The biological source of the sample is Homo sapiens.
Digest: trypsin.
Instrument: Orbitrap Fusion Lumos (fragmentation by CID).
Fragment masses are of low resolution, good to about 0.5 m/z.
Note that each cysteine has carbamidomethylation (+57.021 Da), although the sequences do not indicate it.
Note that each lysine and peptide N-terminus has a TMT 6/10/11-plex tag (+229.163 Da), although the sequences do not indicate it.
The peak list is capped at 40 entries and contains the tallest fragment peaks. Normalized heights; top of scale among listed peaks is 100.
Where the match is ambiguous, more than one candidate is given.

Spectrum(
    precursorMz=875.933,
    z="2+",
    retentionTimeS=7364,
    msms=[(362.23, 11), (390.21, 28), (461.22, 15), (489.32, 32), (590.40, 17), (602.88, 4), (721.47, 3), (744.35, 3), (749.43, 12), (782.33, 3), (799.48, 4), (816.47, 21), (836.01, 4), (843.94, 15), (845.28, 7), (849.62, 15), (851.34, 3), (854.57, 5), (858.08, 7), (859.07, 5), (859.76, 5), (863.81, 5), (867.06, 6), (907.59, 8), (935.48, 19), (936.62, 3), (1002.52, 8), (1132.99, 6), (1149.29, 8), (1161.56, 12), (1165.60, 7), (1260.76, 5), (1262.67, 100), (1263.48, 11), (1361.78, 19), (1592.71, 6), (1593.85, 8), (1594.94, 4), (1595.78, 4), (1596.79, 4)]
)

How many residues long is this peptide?
The peptide is 12 residues long.

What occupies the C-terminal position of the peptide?
Arginine, written R.

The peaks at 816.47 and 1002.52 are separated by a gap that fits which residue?
The gap is 186.05, which matches tryptophan (W), residue mass 186.08.

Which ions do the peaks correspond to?
362.23 (a1) | 390.21 (b1) | 461.22 (a2) | 489.32 (b2) | 590.40 (y5) | 721.47 (a4) | 749.43 (b4) | 799.48 (y7-NH3) | 816.47 (y7) | 867.06 (parent-H2O++) | 907.59 (a5) | 935.48 (b5) | 936.62 (b5 M+1) | 1002.52 (y8) | 1161.56 (b7) | 1165.60 (y9) | 1260.76 (b8) | 1262.67 (y10) | 1263.48 (y10 M+1) | 1361.78 (y11)

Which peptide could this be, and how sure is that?
CVPYWPEVGMQR
Match confidence: 99%